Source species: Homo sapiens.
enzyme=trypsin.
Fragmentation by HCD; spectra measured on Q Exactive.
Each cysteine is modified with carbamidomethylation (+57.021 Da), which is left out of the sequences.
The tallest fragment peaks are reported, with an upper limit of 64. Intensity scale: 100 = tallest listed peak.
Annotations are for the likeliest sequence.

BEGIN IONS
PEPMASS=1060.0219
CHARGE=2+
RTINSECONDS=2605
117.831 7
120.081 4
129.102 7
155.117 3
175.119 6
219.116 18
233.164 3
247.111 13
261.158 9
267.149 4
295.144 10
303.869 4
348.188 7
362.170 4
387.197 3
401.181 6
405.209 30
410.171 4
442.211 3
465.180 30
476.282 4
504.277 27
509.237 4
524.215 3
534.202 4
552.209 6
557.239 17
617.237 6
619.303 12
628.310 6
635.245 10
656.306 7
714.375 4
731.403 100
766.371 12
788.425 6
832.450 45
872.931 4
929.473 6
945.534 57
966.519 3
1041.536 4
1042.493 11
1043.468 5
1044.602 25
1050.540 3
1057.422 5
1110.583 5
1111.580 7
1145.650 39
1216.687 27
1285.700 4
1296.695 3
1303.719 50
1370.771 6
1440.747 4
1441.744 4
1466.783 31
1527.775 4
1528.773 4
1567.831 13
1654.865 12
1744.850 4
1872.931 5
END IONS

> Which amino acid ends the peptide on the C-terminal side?
Arginine (R)

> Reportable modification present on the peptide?
Yes, it carries oxidation on M1 and dioxidation on W3.

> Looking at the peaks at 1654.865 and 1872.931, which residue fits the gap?
The residue mass of tryptophan (W) with dioxidation is 218.069, which matches the gap of 218.066.

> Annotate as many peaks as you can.
ion	m/z
y1	175.119
y4	476.282
y7	731.403
y8	832.450
y9	945.534
y10	1044.602
y11	1145.650
y12	1216.687
y13	1303.719
y14	1466.783
y15	1567.831
y16	1654.865
y17	1872.931
b2	247.111
b3	465.180
b4	552.209
y7-NH3	714.375
y13-H2O	1285.700
b3-CH4SO	401.181
b4-H2O	534.202
b5-H2O	635.245
b9-H2O	1057.422
a2	219.116
a4	524.215

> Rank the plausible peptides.
1. M[Oxidation]VW[Dioxidation]STYSATVLTPGTTVTR, good, 90%